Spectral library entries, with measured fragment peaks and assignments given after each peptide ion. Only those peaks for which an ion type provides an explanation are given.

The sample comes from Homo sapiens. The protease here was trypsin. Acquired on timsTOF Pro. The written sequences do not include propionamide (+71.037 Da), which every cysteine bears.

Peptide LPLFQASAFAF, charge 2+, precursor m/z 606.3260
237.122,12% = y2;
324.229,11% = b3;
358.214,10% = int(PLF);
389.217,15% = int(LFQ);
443.304,22% = a4;
471.298,14% = b4;
486.271,13% = int(PLFQ);
599.357,22% = b5;
642.401,12% = a6;
670.389,85% = b6;
739.414,34% = b7-H2O;
757.423,56% = b7;
800.472,24% = a8;
810.450,86% = b8-H2O;
828.462,100% = b8;
947.535,12% = a9;
957.530,17% = b9-H2O;
958.496,11% = b9-NH3;
975.531,79% = b9;
1046.572,20% = b10
Estimated confidence: good, 95%
Competing matches: PLLFQASAFAF [speculative, 5%]

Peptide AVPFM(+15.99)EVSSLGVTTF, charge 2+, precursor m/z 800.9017
267.133,36% = y2;
350.172,28% = y3-H2O;
368.182,34% = y3;
467.242,34% = y4;
506.265,26% = y5-H2O;
691.320,71% = b6;
790.373,28% = b7;
877.411,25% = b8;
964.450,100% = b9;
1077.533,25% = b10
Estimated confidence: good, 85%
Competing matches: AVP(+15.99)FMEVSSLGVTTF [speculative, 10%]

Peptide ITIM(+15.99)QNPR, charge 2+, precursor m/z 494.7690
272.173,10% = y2;
386.217,22% = y3;
475.264,5% = b4;
497.249,15% = y4-NH3;
514.273,56% = y4;
597.310,62% = y5-CH4SO;
644.278,11% = y5-NH3;
661.310,100% = y5;
710.395,55% = y6-CH4SO;
774.391,69% = y6;
811.440,44% = y7-CH4SO;
875.442,86% = y7
Estimated confidence: firm, 99%

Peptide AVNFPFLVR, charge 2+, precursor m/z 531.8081
257.161,3% = a3;
285.157,11% = b3;
316.202,5% = y5 2+;
358.211,5% = int(PFL);
370.249,2% = y3-NH3;
381.219,1% = y6-NH3 2+;
387.272,3% = y3;
389.727,1% = y6 2+;
432.222,2% = b4;
534.340,15% = y4;
614.362,8% = y5-NH3;
631.393,100% = y5;
761.440,2% = y6-NH3;
778.459,26% = y6;
875.476,14% = y7-NH3;
892.503,49% = y7
Estimated confidence: firm, 99%